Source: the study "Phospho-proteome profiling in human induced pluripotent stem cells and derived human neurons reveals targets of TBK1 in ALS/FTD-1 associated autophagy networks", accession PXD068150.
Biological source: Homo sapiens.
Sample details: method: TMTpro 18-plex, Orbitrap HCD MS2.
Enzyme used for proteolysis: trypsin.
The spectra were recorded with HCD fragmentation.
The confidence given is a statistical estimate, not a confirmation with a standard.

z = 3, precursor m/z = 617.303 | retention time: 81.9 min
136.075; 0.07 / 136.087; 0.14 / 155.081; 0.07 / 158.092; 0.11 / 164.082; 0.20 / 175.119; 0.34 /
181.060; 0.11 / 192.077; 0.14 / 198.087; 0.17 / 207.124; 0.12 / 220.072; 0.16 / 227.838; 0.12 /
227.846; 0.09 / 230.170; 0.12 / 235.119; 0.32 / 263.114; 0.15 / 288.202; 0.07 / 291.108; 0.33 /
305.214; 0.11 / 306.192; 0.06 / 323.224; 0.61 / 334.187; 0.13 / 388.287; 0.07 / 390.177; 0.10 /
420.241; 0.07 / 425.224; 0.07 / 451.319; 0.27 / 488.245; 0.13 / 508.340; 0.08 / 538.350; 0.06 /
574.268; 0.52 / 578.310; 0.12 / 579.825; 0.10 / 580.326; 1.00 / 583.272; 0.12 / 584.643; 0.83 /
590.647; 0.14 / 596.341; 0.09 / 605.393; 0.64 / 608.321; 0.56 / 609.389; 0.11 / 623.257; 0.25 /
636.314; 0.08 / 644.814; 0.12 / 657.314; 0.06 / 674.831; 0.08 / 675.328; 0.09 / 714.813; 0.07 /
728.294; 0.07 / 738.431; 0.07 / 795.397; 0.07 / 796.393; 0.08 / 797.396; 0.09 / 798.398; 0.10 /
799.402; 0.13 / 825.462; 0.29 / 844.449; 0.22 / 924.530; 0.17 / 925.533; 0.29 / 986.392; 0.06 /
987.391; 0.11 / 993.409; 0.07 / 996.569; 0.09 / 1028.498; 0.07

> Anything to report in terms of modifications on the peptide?
Yes. The peptide carries the following: a TMTpro tag on the N-terminus, phosphorylation on S7 and a TMTpro tag on K12.

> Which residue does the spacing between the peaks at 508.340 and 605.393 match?
Gap 97.053: proline (P), residue mass 97.053.

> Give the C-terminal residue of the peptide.
K (lysine).

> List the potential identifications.
#1 [+304.2071]-DSEGRGS[+79.9663]GDPGK[+304.2071]	90%
#2 [+304.2071]-DS[+79.9663]EGRGSGDPGK[+304.2071]	5%

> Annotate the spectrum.
451.32 y1
508.34 y2
605.39 y3
420.24 b1
636.31 b3
425.22 b5^2
623.26 b9^2
675.33 b4-18
488.25 b7-98^2
574.27 b9-98^2
608.32 a3
584.64 precursor-98^3
305.21 cleaved tag

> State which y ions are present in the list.
y1, y2 and y3.

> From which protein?
Transcription factor Sp1 (SP1, P08047), residues 611 to 622.

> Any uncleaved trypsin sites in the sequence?
n = 1; after R5.